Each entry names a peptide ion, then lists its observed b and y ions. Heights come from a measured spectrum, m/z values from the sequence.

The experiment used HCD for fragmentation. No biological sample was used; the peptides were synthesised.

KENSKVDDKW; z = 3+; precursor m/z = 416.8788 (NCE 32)
(205.097, 709) = y1
(333.192, 999) = y2
(448.219, 467) = y3
(459.220, 500) = b4
(560.767, 169) = y9++
(563.246, 907) = y4
(587.315, 461) = b5
(662.314, 549) = y5
(916.437, 224) = b8

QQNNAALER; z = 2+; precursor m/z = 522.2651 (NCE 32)
(175.119, 847) = y1
(304.162, 639) = y2
(417.246, 775) = y3
(488.283, 999) = y4
(559.320, 690) = y5
(673.363, 458) = y6
(787.406, 867) = y7

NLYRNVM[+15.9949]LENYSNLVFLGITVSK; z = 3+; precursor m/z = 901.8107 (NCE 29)
(147.113, 84) = y1
(228.134, 167) = b2
(234.145, 219) = y2
(333.213, 99) = y3
(434.261, 328) = y4
(454.226, 189) = b7++
(510.768, 74) = b8++
(547.345, 110) = y5
(575.290, 135) = b9++
(604.366, 556) = y6
(632.311, 290) = b10++
(713.843, 548) = b11++
(717.451, 345) = y7
(757.359, 112) = b12++
(760.410, 206) = b6
(814.380, 92) = b13++
(864.519, 999) = y8
(870.922, 665) = b14++
(907.445, 401) = b7
(920.457, 77) = b15++
(963.587, 897) = y9
(1020.530, 214) = b8
(1076.671, 132) = y10
(1149.572, 343) = b9
(1238.649, 56) = y21++
(1263.615, 217) = b10
(1277.746, 343) = y12
(1426.678, 96) = b11
(1440.810, 85) = y13
(1554.853, 91) = y14

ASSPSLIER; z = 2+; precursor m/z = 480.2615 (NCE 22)
(159.076, 133) = b2
(175.119, 23) = y1
(246.108, 38) = b3
(304.162, 45) = y2
(309.184, 9) = y5++
(343.161, 4) = b4
(357.711, 999) = y6++
(401.227, 932) = y7++
(417.246, 92) = y3
(430.193, 4) = b5
(444.743, 34) = y8++
(530.330, 57) = y4
(543.277, 7) = b6
(617.362, 109) = y5
(656.361, 6) = b7
(714.414, 560) = y6
(785.404, 3) = b8
(801.446, 246) = y7
(888.479, 33) = y8

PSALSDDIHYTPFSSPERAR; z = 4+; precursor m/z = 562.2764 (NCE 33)
(175.119, 75) = y1
(185.092, 268) = b2
(201.632, 49) = y3++
(210.122, 17) = y5+++
(246.156, 15) = y2
(256.129, 219) = b3
(314.680, 34) = y5++
(349.517, 12) = y9+++
(358.196, 25) = y6++
(369.213, 74) = b4
(401.712, 25) = y7++
(402.257, 25) = y3
(456.245, 17) = b5
(468.725, 139) = b9++
(475.246, 18) = y8++
(483.241, 517) = y12+++
(520.935, 235) = y13+++
(523.773, 485) = y9++
(550.256, 23) = b10++
(559.278, 116) = y14+++
(571.272, 43) = b6
(574.296, 458) = y10++
(597.620, 81) = y15+++
(600.780, 28) = b11++
(626.631, 426) = y16+++
(628.353, 33) = y5
(655.828, 999) = y11++
(664.325, 350) = y17+++
(686.299, 172) = b7
(688.004, 298) = y18+++
(717.015, 349) = y19+++
(724.357, 525) = y12++
(780.900, 140) = y13++
(799.383, 40) = b8
(802.417, 18) = y7
(838.413, 124) = y14++
(895.926, 123) = y15++
(936.442, 13) = b9
(939.442, 403) = y16++
(995.984, 87) = y17++
(1046.538, 22) = y9

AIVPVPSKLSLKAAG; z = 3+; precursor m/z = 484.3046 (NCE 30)
(147.076, 16) = y2
(185.128, 690) = b2
(218.114, 24) = y3
(230.150, 16) = y5++
(284.197, 108) = b3
(346.208, 32) = y4
(394.255, 19) = y8++
(437.771, 11) = y9++
(459.293, 19) = y5
(486.298, 999) = y10++
(535.832, 87) = y11++
(546.325, 80) = y6
(584.358, 350) = y12++
(633.893, 186) = y13++
(659.409, 63) = y7
(787.504, 17) = y8
(874.536, 32) = y9
(971.588, 428) = y10
(1070.657, 20) = y11

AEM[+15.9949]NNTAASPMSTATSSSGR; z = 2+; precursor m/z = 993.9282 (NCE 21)
(175.119, 30) = y1
(232.140, 41) = y2
(319.172, 56) = y3
(348.122, 42) = b3
(406.204, 99) = y4
(462.165, 37) = b4
(493.237, 108) = y5
(576.208, 79) = b5
(594.284, 115) = y6
(665.321, 117) = y7
(677.256, 158) = b6
(748.293, 130) = b7
(766.369, 89) = y8
(819.330, 241) = b8
(853.401, 149) = y9
(893.888, 141) = y18++
(906.362, 290) = b9
(984.441, 21) = y10
(1081.494, 999) = y11
(1134.455, 59) = b11
(1168.526, 747) = y12
(1221.487, 41) = b12
(1239.563, 473) = y13
(1310.600, 332) = y14
(1322.535, 24) = b13
(1393.572, 59) = b14
(1411.648, 165) = y15
(1494.620, 51) = b15
(1525.691, 49) = y16
(1581.652, 38) = b16
(1639.734, 87) = y17

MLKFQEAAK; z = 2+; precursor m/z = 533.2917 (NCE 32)
(147.113, 553) = y1
(218.150, 128) = y2
(245.132, 169) = b2
(289.187, 153) = y3
(373.227, 25) = b3
(389.202, 20) = b6++
(411.229, 662) = y7++
(418.230, 126) = y4
(467.771, 254) = y8++
(520.295, 77) = b4
(546.288, 192) = y5
(648.354, 30) = b5
(693.357, 999) = y6
(777.396, 36) = b6
(821.452, 815) = y7
(848.433, 32) = b7
(934.536, 194) = y8

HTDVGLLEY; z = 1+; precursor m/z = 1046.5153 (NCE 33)
(182.081, 21) = y1
(239.114, 854) = b2
(354.141, 999) = b3
(424.208, 58) = y3
(453.209, 570) = b4
(510.231, 715) = b5
(623.315, 982) = b6
(736.399, 517) = b7
(865.441, 374) = b8

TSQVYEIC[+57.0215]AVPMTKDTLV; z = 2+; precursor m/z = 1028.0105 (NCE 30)
(317.146, 372) = b3
(416.214, 282) = b4
(575.340, 147) = y5
(579.277, 79) = b5
(676.388, 128) = y6
(708.320, 147) = b6
(821.404, 95) = b7
(904.481, 999) = y8
(1003.549, 85) = y9
(1052.472, 123) = b9
(1234.617, 102) = y11
(1347.701, 123) = y12

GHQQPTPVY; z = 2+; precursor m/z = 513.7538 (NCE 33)
(182.081, 958) = y1
(195.088, 297) = b2
(274.632, 96) = b5++
(281.150, 111) = y2
(323.146, 364) = b3
(325.156, 334) = b6++
(373.683, 425) = b7++
(378.202, 541) = y3
(423.217, 116) = b8++
(451.205, 999) = b4
(479.250, 31) = y4
(548.258, 205) = b5
(576.303, 27) = y5
(649.305, 657) = b6
(845.426, 354) = b8

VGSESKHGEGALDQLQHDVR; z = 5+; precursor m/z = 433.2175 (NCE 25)
(157.097, 225) = b2
(175.119, 248) = y1
(244.129, 98) = b3
(263.640, 142) = y4++
(274.187, 664) = y2
(347.165, 156) = b11+++
(384.212, 271) = y6++
(389.214, 348) = y3
(448.241, 273) = y7++
(484.725, 230) = b10++
(505.754, 999) = y8++
(520.244, 863) = b11++
(526.273, 922) = y4
(562.296, 451) = y9++
(576.786, 201) = b12++
(634.299, 294) = b13++
(640.317, 171) = y17+++
(654.332, 229) = y5
(767.416, 210) = y6

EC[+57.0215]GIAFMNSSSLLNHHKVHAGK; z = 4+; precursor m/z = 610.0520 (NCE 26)
(147.113, 232) = y1
(290.081, 142) = b2
(460.186, 64) = b4
(531.223, 127) = b5
(543.625, 105) = y15+++
(570.823, 79) = y10++
(587.306, 125) = y16+++
(627.365, 253) = y11++
(636.328, 154) = y17+++
(639.394, 60) = y6
(670.881, 621) = y12++
(678.292, 376) = b6
(714.397, 592) = y13++
(716.709, 266) = y20+++
(757.913, 660) = y14++
(809.332, 112) = b7
(814.934, 999) = y15++
(880.455, 342) = y16++

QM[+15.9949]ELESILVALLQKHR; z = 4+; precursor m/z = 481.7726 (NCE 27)
(147.429, 35) = y3+++
(175.119, 28) = y1
(276.101, 26) = b2
(312.178, 113) = y2
(341.211, 37) = y5++
(359.901, 75) = y9+++
(397.596, 41) = y10+++
(397.753, 98) = y6++
(433.272, 367) = y7++
(440.273, 36) = y3
(482.806, 758) = y8++
(518.228, 92) = b4
(539.348, 999) = y9++
(568.331, 41) = y4
(595.890, 70) = y10++
(647.271, 56) = b5
(681.415, 69) = y5
(734.303, 161) = b6
(794.500, 42) = y6
(847.387, 53) = b7
(865.537, 47) = y7